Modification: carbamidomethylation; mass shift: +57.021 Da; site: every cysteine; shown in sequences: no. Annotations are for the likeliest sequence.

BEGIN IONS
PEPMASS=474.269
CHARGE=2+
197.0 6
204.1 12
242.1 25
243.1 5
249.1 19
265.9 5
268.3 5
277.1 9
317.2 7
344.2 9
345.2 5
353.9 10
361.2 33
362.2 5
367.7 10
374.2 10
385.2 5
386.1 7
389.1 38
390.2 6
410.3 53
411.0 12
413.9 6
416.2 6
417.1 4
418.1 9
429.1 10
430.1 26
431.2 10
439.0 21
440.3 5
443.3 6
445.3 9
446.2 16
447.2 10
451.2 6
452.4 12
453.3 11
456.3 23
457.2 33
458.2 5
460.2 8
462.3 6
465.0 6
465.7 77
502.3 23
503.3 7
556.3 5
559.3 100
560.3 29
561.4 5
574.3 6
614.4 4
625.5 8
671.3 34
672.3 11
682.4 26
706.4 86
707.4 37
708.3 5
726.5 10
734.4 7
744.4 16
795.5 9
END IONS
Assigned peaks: 204.1 is y2 +GK | 317.2 is y3 +L | 374.2 is y4 +G | 445.3 is y5 +A | 502.3 is y6 +G | 559.3 is y7 +G | 706.4 is y8 +F | 353.9 is y8++ | 410.3 is y9++ +L | 242.1 is b3 +AGL | 389.1 is b4 +F | 446.2 is b5 +G | 503.3 is b6 +G | 574.3 is b7 +A | 744.4 is b9 +GL | 556.3 is b7-H2O | 726.5 is b9-H2O | 361.2 is a4 | 465.7 is prec-H2O++ | 390.2 is b4 13C | 560.3 is y7 13C | 707.4 is y8 13C
Call: AGLFGGAGLGK
Chance of being right: 99%
Modifications: none; Calculated monoisotopic mass: 946.5236 Da; Share of listed intensity explained: 58%; Bond coverage: 8 of 10; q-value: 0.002; Precursor neutral mass: 946.523 Da; Order not shown by the fragments: A1-G2, G10-K11

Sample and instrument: Soil proteins extracted by heat/thaw/phenol/chloroform or surfactant methods, trypsin digestion, label-free LC-MS/MS on an LTQ Orbitrap. Sample conditions: organism: uncultivated soil bacteria; material: soil (bacterial protein); setting: grassland soil, untreated control area, 5-10 cm depth. Protease used: trypsin. Instrument used: LTQ Orbitrap. Fragment tolerance: 0.5 m/z.